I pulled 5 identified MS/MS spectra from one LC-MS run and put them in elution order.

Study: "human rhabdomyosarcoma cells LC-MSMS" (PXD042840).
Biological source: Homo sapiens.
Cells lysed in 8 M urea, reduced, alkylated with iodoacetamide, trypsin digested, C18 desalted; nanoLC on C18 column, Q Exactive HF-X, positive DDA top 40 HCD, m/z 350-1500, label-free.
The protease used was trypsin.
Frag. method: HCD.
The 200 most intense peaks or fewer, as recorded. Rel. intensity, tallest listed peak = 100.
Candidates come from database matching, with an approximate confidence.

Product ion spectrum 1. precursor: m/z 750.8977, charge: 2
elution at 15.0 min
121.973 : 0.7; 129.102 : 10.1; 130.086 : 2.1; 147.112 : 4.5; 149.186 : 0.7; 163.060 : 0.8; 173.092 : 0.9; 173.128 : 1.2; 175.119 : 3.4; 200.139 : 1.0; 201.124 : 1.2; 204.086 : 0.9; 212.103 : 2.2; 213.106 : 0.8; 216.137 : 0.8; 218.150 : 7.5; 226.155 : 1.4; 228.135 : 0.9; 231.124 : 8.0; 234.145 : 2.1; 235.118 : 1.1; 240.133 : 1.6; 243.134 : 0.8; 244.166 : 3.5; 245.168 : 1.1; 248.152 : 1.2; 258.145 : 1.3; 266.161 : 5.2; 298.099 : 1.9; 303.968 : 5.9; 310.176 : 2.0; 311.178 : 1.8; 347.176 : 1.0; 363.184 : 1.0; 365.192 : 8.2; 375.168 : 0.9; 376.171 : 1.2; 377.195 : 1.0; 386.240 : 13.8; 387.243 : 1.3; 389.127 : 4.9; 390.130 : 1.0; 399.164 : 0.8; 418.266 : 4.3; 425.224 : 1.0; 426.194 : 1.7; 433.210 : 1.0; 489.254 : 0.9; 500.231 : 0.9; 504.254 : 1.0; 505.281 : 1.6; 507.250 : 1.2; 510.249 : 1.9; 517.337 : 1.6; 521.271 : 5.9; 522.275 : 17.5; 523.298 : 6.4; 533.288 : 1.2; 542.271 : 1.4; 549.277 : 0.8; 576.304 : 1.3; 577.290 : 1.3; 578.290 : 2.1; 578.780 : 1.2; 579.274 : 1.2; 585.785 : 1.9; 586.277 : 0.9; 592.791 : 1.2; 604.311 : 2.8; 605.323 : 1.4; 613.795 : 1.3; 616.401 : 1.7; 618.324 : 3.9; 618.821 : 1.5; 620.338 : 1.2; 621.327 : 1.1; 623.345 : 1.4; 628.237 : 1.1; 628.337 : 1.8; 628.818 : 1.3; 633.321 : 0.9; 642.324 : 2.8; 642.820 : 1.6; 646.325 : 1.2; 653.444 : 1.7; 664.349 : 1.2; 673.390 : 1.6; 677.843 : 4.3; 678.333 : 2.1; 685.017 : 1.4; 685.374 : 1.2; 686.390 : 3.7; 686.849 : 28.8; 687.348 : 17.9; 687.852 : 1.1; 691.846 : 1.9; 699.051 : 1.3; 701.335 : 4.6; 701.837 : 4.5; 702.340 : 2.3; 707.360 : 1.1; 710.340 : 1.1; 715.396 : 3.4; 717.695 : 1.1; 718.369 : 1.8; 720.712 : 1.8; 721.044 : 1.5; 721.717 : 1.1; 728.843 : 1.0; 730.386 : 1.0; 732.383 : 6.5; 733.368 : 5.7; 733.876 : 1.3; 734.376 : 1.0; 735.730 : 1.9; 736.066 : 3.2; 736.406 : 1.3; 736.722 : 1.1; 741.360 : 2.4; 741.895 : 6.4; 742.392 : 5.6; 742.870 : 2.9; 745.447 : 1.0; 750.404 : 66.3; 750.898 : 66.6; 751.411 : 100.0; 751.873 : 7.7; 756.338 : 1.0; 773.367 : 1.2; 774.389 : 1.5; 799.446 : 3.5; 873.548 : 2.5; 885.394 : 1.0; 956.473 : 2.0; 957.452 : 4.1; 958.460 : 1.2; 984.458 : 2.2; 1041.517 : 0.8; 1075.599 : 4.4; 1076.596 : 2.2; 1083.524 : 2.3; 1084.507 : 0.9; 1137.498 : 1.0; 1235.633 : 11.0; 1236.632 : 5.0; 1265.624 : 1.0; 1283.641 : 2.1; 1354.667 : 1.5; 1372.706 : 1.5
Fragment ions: 147.11 = y1, 218.15 = y2, 418.27 = y4, 517.34 = y5, 616.40 = y6, 745.45 = y7, 873.55 = y8, 1075.60 = y10, 1235.63 = y11, 618.32 = y11²⁺, 686.85 = y12²⁺, 266.16 = b2, 426.19 = b3, 756.34 = b6, 885.39 = b7, 984.46 = b8, 1083.52 = b9, 542.27 = b9²⁺, 585.79 = b10²⁺, 1283.64 = b11, 642.32 = b11²⁺, 1354.67 = b12, 677.84 = b12²⁺, 129.10 = y1-H2O, 130.09 = y1-NH3, 200.14 = y2-H2O, 201.12 = y2-NH3, 678.33 = y12-NH3²⁺, 248.15 = b2-H2O, 1265.62 = b11-H2O, 633.32 = b11-H2O²⁺, 741.90 = precursor-H2O²⁺, 750.90 = precursor²⁺, 618.82 = y11²⁺ 13C, 642.82 = b11²⁺ 13C, 687.35 = y12²⁺ 13C, 687.85 = y12²⁺ 13C2, 742.39 = precursor-H2O²⁺ 13C, 1076.60 = y10 13C, 1236.63 = y11 13C
Match: KHC[Carbamidomethyl]SDKEVVSLAK
Match confidence: 0.99
Other contenders: none found

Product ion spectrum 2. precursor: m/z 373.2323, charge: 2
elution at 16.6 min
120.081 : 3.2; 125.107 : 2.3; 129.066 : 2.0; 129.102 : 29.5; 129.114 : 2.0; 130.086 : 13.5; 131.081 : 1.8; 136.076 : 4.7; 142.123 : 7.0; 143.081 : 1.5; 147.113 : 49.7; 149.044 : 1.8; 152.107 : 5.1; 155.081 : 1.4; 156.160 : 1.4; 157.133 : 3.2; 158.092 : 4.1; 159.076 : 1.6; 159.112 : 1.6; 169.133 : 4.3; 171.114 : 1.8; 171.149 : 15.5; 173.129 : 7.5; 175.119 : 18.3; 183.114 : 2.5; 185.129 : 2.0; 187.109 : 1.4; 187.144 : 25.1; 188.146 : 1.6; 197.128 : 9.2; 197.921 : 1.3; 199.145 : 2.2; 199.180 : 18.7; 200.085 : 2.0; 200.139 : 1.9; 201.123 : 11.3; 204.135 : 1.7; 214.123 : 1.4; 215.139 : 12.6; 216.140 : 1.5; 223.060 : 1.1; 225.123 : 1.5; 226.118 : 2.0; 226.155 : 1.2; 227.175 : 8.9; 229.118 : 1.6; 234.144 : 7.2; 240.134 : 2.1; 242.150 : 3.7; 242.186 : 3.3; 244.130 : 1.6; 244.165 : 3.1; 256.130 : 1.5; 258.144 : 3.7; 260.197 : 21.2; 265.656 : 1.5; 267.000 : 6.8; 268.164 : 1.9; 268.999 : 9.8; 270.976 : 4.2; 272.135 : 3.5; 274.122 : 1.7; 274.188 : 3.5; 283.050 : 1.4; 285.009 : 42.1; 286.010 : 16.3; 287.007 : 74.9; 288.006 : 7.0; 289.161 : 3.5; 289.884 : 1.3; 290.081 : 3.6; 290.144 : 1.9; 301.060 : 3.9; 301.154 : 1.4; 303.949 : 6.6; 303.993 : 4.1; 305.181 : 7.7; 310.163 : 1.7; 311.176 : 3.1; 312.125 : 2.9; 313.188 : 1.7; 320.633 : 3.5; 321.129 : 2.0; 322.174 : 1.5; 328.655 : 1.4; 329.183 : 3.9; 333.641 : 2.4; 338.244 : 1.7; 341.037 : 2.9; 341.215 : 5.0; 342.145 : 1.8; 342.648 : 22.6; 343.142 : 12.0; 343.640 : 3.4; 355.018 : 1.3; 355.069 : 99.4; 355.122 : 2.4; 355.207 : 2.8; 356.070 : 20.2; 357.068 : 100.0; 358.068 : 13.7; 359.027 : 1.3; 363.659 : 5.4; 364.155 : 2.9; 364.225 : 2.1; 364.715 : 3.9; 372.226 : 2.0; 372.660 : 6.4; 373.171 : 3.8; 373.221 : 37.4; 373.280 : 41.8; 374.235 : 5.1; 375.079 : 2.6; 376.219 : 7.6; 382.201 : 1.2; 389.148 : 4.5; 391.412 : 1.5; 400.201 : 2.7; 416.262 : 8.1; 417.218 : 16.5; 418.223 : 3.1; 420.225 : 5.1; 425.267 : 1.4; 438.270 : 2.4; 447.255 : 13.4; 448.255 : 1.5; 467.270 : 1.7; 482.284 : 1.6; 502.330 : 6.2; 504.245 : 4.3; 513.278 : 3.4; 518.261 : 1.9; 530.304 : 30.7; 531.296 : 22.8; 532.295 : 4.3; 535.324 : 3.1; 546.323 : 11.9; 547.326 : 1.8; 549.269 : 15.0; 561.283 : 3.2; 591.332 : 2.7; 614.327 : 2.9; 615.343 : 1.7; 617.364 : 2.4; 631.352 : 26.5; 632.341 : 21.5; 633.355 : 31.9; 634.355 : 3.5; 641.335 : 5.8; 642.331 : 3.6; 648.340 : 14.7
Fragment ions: 147.11 = y1, 234.14 = y2, 305.18 = y3, 376.22 = y4, 447.26 = y5, 546.32 = y6, 617.36 = y7, 200.14 = b2, 129.10 = y1-H2O, 130.09 = y1-NH3, 183.11 = b2-NH3, 364.23 = precursor-H2O²⁺, 364.72 = precursor-NH3²⁺, 448.26 = y5 13C, 547.33 = y6 13C
Match: KAVAAASK
Match confidence: 0.90
Other contenders: none found

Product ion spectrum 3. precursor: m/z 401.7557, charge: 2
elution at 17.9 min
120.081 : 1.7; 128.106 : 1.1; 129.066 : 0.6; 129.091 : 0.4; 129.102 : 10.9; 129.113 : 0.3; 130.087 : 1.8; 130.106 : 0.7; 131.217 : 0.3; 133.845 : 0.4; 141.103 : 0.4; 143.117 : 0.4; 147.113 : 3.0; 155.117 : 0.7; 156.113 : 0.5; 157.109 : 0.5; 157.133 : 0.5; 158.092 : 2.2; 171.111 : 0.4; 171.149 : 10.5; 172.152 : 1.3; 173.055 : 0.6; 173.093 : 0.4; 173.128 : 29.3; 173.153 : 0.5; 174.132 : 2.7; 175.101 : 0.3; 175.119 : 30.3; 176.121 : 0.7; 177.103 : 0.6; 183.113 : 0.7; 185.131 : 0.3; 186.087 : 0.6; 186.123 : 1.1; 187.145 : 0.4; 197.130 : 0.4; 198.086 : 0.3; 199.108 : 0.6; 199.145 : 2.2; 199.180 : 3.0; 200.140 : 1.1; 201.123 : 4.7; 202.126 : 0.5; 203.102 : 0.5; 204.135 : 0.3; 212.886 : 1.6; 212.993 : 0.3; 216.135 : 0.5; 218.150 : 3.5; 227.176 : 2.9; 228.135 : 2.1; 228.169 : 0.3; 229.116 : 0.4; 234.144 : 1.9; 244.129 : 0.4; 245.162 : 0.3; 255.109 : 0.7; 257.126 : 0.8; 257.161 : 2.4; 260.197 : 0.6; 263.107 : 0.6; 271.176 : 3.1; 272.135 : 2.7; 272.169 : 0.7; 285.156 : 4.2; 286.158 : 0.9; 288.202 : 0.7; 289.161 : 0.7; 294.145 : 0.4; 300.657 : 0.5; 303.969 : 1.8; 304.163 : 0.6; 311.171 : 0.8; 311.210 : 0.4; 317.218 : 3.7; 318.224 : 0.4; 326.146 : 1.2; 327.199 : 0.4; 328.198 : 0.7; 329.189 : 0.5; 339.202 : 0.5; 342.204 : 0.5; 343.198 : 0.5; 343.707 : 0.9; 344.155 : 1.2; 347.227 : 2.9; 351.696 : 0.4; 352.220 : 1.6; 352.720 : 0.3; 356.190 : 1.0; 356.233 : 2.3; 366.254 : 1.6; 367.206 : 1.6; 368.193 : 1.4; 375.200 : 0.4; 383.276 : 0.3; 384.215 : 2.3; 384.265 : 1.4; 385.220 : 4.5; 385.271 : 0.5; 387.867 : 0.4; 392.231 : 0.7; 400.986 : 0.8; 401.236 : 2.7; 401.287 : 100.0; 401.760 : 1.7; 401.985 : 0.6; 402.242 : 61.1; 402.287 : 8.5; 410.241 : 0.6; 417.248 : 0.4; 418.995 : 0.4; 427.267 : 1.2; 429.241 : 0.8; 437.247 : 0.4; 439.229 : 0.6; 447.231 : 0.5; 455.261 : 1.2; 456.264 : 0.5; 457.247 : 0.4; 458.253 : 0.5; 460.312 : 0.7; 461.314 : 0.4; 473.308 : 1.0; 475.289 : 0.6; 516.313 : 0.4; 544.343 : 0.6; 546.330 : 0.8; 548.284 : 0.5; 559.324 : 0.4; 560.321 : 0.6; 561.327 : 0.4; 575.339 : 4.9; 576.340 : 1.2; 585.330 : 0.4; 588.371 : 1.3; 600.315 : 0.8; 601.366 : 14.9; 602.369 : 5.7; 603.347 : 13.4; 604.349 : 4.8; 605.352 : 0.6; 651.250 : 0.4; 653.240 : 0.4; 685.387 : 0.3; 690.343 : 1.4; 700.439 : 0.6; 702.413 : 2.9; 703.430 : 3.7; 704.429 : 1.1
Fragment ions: 147.11 = y1, 234.14 = y2, 347.23 = y3, 460.31 = y4, 575.34 = y5, 703.43 = y6, 352.22 = y6²⁺, 228.17 = b2, 343.20 = b3, 129.10 = y1-H2O, 130.09 = y1-NH3, 216.14 = y2-H2O, 343.71 = y6-NH3²⁺, 130.11 = y1-H2O 13C, 352.72 = y6²⁺ 13C, 461.31 = y4 13C, 576.34 = y5 13C, 704.43 = y6 13C
Match: VKDILSK
Match confidence: 0.90
Other contenders: none found

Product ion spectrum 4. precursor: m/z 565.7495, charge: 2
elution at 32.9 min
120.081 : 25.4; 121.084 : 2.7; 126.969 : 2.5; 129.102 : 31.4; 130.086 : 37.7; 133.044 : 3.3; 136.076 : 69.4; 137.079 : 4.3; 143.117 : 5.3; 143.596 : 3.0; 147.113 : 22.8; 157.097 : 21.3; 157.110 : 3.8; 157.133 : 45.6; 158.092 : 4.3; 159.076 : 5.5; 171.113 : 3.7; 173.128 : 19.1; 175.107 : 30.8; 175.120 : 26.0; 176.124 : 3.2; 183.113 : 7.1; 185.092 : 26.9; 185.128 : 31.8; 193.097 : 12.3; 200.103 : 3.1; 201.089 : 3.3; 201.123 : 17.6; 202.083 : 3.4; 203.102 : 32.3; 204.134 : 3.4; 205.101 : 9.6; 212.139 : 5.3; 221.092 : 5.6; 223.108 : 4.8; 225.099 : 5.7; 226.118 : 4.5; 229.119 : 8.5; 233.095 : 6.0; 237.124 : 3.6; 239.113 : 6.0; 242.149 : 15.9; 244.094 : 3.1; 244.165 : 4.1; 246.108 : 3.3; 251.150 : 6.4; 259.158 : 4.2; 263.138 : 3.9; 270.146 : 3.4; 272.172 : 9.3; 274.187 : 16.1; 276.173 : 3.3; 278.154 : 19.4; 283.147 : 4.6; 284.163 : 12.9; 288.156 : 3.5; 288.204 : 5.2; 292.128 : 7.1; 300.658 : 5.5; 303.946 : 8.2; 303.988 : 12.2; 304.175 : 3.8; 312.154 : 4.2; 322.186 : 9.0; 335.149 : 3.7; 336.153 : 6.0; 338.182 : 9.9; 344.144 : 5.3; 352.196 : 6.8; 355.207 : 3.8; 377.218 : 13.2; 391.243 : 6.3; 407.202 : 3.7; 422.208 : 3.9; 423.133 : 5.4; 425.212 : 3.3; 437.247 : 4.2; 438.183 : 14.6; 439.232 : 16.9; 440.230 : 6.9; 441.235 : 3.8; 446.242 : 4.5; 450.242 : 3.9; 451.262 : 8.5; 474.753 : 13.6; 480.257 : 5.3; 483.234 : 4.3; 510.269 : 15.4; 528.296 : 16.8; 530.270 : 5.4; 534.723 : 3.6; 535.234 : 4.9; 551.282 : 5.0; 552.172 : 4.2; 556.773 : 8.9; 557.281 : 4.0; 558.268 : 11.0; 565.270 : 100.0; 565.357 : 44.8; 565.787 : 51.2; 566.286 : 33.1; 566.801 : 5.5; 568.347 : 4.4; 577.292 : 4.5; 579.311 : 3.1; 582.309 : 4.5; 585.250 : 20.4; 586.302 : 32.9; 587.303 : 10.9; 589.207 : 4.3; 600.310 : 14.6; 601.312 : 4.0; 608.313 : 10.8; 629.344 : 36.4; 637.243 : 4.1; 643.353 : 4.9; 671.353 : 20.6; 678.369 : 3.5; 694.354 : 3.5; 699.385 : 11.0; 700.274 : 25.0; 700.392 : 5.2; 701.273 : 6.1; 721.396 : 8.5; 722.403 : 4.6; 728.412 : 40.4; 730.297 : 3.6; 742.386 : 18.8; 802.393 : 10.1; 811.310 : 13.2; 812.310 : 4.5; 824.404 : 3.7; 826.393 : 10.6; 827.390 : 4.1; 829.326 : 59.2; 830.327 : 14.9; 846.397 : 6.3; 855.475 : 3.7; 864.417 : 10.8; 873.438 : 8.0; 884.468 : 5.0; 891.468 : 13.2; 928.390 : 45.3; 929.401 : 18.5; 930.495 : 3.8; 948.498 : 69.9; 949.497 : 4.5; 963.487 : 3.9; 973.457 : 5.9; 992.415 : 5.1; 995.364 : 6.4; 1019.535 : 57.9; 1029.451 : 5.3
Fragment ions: 147.11 = y1, 278.15 = y2, 438.18 = y3, 585.25 = y4, 700.27 = y5, 829.33 = y6, 928.39 = y7, 1029.45 = y8, 203.10 = b2, 129.10 = y1-H2O, 130.09 = y1-NH3, 811.31 = y6-H2O, 185.09 = b2-H2O, 284.16 = b3-H2O, 175.11 = a2, 344.14 = internal-VED, 423.13 = internal-DFC[Carbamidomethyl], 552.17 = internal-EDFC[Carbamidomethyl], 120.08 = Imm-F, 133.04 = Imm-C(cam), 121.08 = Imm-F 13C, 701.27 = y5 13C, 812.31 = y6-H2O 13C, 830.33 = y6 13C, 929.40 = y7 13C
Match: TTVEDFC[Carbamidomethyl]MK
Match confidence: 0.99
Other contenders: none found

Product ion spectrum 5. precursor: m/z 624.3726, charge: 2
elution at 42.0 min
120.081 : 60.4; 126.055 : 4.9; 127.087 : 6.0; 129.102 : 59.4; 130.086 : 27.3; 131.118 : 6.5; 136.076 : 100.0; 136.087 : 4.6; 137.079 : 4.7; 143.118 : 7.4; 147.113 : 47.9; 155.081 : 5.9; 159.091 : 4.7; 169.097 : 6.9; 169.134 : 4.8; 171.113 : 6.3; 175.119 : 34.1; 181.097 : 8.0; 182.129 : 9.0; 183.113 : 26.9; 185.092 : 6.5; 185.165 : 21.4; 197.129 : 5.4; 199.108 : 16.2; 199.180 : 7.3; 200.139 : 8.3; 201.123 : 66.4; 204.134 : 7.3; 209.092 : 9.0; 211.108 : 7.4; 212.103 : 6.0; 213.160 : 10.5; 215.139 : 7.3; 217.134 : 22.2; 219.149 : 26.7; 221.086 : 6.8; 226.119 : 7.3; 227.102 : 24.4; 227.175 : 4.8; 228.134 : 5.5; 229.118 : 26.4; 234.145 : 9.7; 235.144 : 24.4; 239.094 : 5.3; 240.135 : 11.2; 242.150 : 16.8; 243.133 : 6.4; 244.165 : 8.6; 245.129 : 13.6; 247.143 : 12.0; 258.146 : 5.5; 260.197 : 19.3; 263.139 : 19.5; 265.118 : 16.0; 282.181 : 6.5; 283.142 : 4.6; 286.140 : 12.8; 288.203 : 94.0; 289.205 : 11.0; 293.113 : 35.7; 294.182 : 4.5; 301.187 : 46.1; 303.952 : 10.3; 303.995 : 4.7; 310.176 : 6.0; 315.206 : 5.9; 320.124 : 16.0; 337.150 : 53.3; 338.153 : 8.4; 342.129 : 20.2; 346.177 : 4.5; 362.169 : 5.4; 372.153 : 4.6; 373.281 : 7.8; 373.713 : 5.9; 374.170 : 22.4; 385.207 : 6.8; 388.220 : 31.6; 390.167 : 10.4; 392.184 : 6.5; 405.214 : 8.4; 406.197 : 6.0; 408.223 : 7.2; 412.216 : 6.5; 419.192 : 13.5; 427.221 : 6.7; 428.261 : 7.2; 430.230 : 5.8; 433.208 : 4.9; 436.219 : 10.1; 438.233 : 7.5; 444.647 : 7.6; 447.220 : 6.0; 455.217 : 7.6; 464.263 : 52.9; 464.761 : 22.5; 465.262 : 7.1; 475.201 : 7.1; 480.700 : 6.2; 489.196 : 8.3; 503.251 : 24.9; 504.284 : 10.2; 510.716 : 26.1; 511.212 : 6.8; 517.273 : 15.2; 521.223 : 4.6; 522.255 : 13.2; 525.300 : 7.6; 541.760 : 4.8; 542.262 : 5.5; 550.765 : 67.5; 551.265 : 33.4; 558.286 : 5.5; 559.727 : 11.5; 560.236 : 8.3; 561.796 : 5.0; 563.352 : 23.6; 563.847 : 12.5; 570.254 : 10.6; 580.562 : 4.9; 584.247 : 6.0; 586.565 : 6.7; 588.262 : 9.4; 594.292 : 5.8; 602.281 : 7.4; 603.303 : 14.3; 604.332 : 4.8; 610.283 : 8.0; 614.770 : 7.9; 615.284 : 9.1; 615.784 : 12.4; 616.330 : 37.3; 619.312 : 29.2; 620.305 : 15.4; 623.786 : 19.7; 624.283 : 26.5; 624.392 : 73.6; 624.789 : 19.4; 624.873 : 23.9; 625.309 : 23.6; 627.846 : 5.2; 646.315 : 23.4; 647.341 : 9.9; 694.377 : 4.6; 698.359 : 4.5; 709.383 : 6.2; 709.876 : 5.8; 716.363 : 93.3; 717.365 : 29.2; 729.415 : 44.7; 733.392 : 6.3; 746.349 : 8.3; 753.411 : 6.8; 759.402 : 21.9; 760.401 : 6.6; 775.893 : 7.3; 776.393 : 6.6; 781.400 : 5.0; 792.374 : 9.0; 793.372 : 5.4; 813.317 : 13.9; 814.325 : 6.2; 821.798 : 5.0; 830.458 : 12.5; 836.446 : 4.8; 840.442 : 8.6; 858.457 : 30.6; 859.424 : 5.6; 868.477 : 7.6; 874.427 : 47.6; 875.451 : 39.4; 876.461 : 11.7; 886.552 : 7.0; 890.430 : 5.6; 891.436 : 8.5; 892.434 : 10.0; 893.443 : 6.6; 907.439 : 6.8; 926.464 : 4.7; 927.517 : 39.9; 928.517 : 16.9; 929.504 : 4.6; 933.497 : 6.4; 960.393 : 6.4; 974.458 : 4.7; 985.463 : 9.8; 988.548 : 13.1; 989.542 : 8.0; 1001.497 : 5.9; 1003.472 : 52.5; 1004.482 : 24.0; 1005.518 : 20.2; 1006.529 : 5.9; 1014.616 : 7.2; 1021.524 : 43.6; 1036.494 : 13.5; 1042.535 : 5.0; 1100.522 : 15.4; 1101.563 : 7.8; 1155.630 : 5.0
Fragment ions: 147.11 = y1, 260.20 = y2, 373.28 = y3, 258.15 = b2, 405.21 = b3, 619.31 = b5, 875.45 = b7, 438.23 = b7²⁺, 988.55 = b8, 129.10 = y1-H2O, 130.09 = y1-NH3, 240.14 = b2-H2O, 602.28 = b5-NH3, 120.08 = Imm-F, 876.46 = b7 13C
Match: KEFDVKQILK
Match confidence: 0.90
Other contenders: none found
Looks chimeric with: EVYELLDSPGK (2+), giving 204.13 = y2, 229.12 = b2, 301.19 = y3, 388.22 = y4, 392.18 = b3, 521.22 = b4, 616.33 = y6, 729.42 = y7, 858.46 = y8, 1021.52 = y9